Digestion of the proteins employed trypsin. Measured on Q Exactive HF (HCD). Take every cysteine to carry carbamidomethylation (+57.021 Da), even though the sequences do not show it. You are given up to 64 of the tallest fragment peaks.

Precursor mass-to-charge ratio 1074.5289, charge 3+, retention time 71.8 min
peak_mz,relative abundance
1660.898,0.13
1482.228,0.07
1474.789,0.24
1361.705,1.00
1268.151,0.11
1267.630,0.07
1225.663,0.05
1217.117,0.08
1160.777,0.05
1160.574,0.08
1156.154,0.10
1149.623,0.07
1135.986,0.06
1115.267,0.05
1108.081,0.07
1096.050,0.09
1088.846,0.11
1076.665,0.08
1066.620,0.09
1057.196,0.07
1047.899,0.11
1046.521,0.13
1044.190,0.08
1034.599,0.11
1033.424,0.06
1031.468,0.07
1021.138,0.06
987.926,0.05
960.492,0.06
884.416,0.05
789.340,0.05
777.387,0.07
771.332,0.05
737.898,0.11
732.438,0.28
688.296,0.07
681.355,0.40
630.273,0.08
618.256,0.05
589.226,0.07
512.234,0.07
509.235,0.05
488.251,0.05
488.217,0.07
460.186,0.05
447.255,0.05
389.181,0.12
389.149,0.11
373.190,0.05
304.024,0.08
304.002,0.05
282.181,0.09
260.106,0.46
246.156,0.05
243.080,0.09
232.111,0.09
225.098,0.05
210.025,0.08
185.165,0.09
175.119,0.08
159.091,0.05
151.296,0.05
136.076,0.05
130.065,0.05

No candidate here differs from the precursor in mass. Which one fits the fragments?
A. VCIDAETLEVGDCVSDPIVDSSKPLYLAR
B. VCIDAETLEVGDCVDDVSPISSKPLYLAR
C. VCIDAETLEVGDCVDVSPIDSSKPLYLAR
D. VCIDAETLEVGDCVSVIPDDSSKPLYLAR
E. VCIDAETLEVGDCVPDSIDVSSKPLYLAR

D, peptide VCIDAETLEVGDCVSVIPDDSSKPLYLAR. In terms of matched b and y ions, the counts are 18 for A, 17 for B, 18 for C, 21 for D and 17 for E.

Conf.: 99%
Assigned peaks: 1361.705 is y(12); 260.106 is b(2); 681.355 is y(12) 2+; 732.438 is y(6); 1474.789 is y(13); 1046.521 is y(19) 2+; 1660.898 is y(15); 737.898 is y(13) 2+; 1034.599 is y(9); 389.149 is internal CID; 232.111 is a(2); 1096.050 is y(20) 2+; 175.119 is y(1); 1160.574 is y(21) 2+; 630.273 is internal PDDSSK; 1217.117 is y(22) 2+; 1149.623 is y(10); 688.296 is b(6); 488.217 is b(4); 1031.468 is b(9); 960.492 is y(17) 2+; 136.076 is immonium Y; 460.186 is internal CIDA; 373.190 is b(3); 771.332 is b(7)-H2O; 246.156 is y(2); 884.416 is b(8)-H2O; 789.340 is b(7)